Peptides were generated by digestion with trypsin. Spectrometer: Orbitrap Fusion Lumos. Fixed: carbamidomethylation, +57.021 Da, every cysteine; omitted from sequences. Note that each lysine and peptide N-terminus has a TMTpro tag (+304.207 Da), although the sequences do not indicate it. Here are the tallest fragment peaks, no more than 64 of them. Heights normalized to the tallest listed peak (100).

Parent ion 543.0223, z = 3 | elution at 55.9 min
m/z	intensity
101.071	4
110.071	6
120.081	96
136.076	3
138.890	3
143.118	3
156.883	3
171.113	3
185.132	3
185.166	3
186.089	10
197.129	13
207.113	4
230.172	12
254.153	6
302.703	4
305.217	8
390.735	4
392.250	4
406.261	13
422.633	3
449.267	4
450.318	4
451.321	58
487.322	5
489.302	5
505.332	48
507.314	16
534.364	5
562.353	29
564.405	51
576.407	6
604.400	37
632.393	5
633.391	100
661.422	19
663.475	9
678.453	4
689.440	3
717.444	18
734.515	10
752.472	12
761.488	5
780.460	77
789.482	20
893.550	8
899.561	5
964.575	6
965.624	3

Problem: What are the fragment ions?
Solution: 451.32 -> y1, 564.41 -> y2, 663.48 -> y3, 734.52 -> y4, 392.25 -> b1, 449.27 -> b2, 562.35 -> b3, 633.39 -> b4, 780.46 -> b5, 893.55 -> b6, 964.58 -> b7, 534.36 -> a3, 143.12 -> GL-28 internal, 171.11 -> GL internal, 120.08 -> imm(F), 305.22 -> intact tag

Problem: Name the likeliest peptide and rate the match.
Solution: SGLAFLAVIK
Chance of being right: 0.99
Also possible: none close